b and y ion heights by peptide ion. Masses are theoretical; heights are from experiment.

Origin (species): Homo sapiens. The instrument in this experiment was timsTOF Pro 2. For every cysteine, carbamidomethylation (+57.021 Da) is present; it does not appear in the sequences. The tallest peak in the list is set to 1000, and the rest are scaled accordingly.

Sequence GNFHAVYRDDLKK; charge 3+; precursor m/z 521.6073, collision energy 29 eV
388.292 / 807 <y3>
456.199 / 1000 <b4>
518.793 / 793 <y8^2>
527.236 / 550 <b5>
554.311 / 878 <y9^2>
588.265 / 657 <b10^2>
622.841 / 650 <y10^2>
626.305 / 571 <b6>
696.375 / 464 <y11^2>
708.855 / 628 <b12^2>
937.510 / 943 <y7>
1107.616 / 264 <y9>
1175.523 / 436 <b10>

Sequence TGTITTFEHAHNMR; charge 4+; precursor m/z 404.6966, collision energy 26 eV
260.124 / 695 <b3>
306.159 / 555 <y2>
373.208 / 414 <b4>
383.182 / 734 <y6^2>
420.202 / 602 <y3>
447.704 / 852 <y7^2>
521.238 / 930 <y8^2>
557.261 / 711 <y4>
571.762 / 953 <y9^2>
622.285 / 617 <y10^2>
628.298 / 1000 <y5>
765.357 / 898 <y6>
894.400 / 70 <y7>
1041.468 / 258 <y8>

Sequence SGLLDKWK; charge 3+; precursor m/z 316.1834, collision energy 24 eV
258.145 / 883 <b3>
401.745 / 1000 <y6^2>
461.287 / 892 <y3>
576.314 / 874 <y4>
689.398 / 811 <y5>

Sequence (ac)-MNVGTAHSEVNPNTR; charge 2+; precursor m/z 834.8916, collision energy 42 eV
288.101 / 714 <b2>
487.262 / 829 <y4>
545.239 / 771 <b5>
601.305 / 514 <y5>
700.374 / 571 <y6>
753.335 / 914 <b7>
829.416 / 1000 <y7>
916.448 / 800 <y8>
969.409 / 971 <b9>
1053.507 / 400 <y9>
1068.478 / 181 <b10>
1124.544 / 619 <y10>
1182.521 / 848 <b11>
1282.613 / 438 <y12>
1381.682 / 581 <y13>

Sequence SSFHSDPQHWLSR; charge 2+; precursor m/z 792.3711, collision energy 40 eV
375.235 / 346 <y3>
459.199 / 230 <b4>
546.231 / 1000 <b5>
561.314 / 253 <y4>
661.258 / 682 <b6>
698.373 / 387 <y5>
826.432 / 719 <y6>
886.369 / 244 <b8>
923.485 / 281 <y7>
1023.428 / 336 <b9>
1038.512 / 230 <y8>
1125.544 / 332 <y9>
1262.603 / 194 <y10>

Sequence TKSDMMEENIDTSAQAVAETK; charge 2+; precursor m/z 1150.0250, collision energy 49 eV
248.160 / 343 <y2>
432.209 / 589 <b4>
448.240 / 1000 <y4>
547.309 / 634 <y5>
618.346 / 604 <y6>
694.290 / 575 <b6>
746.404 / 672 <y7>
952.375 / 261 <b8>
1005.521 / 261 <y10>
1120.548 / 798 <y11>
1233.632 / 657 <y12>
1347.675 / 164 <y13>

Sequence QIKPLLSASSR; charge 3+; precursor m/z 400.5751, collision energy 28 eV
262.151 / 375 <y2>
349.183 / 543 <y3>
415.740 / 302 <y8^2>
420.220 / 822 <y4>
467.298 / 203 <b4>
479.788 / 359 <y9^2>
507.252 / 1000 <y5>
580.382 / 168 <b5>
620.336 / 460 <y6>
733.420 / 260 <y7>
830.473 / 346 <y8>

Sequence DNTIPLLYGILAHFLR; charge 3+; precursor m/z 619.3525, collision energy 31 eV
435.271 / 541 <y3>
572.330 / 1000 <y4>
756.452 / 465 <y6>
869.536 / 488 <y7>
930.493 / 477 <b8>
987.515 / 218 <b9>
1100.599 / 300 <b10>

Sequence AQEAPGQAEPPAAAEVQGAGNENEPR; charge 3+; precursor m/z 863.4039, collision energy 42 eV
272.172 / 1000 <y2>
329.146 / 603 <b3>
400.183 / 344 <b4>
401.214 / 802 <y3>
472.215 / 954 <y9^2>
554.257 / 534 <b6>
585.779 / 710 <y11^2>
644.300 / 679 <y5>
682.315 / 618 <b7>
685.818 / 374 <y13^2>
753.353 / 473 <b8>
758.343 / 656 <y6>
815.364 / 664 <y7>
853.908 / 595 <y17^2>
882.395 / 977 <b9>
886.401 / 634 <y8>
943.423 / 305 <y9>
979.448 / 481 <b10>
1071.481 / 885 <y10>
1095.015 / 954 <y22^2>
1147.538 / 718 <b12>
1170.550 / 427 <y11>
1218.575 / 466 <b13>
1289.612 / 69 <b14>
1299.592 / 344 <y12>
1370.630 / 313 <y13>
1418.655 / 519 <b15>
1441.667 / 458 <y14>

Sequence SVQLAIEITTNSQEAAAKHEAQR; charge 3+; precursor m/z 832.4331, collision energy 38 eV
315.166 / 471 <b3>
428.250 / 328 <b4>
491.265 / 277 <y9^2>
499.287 / 372 <b5>
555.786 / 263 <y10^2>
612.372 / 281 <b6>
640.316 / 248 <y5>
720.353 / 354 <y13^2>
741.414 / 328 <b7>
768.411 / 464 <y6>
770.877 / 478 <y14^2>
821.401 / 372 <y15^2>
839.448 / 394 <y7>
854.498 / 266 <b8>
877.943 / 303 <y16^2>
910.485 / 212 <y8>
928.492 / 190 <b18^2>
942.464 / 365 <y17^2>
955.546 / 299 <b9>
981.522 / 212 <y9>
999.006 / 1000 <y18^2>
1034.525 / 591 <y19^2>
1091.067 / 423 <y20^2>
1110.565 / 77 <y10>
1155.096 / 449 <y21^2>
1170.636 / 131 <b11>
1325.656 / 197 <y12>

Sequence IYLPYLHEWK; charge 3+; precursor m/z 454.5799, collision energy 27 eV
333.192 / 469 <y2>
486.751 / 719 <y7^2>
599.294 / 917 <y4>
712.378 / 1000 <y5>
875.441 / 625 <y6>
900.498 / 854 <b7>
972.494 / 562 <y7>

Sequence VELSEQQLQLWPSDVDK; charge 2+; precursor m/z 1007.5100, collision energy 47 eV
262.140 / 68 <y2>
342.202 / 59 <b3>
361.208 / 142 <y3>
429.234 / 51 <b4>
476.235 / 88 <y4>
558.277 / 117 <b5>
563.267 / 42 <y5>
660.320 / 1000 <y6>
686.336 / 88 <b6>
814.394 / 78 <b7>
846.399 / 116 <y7>
927.478 / 164 <b8>
959.483 / 95 <y8>
1055.537 / 63 <b9>
1087.542 / 178 <y9>
1168.621 / 140 <b10>
1200.626 / 115 <y10>
1328.684 / 39 <y11>
1354.700 / 58 <b11>
1451.753 / 45 <b12>
1456.743 / 55 <y12>
1585.786 / 20 <y13>
1672.818 / 45 <y14>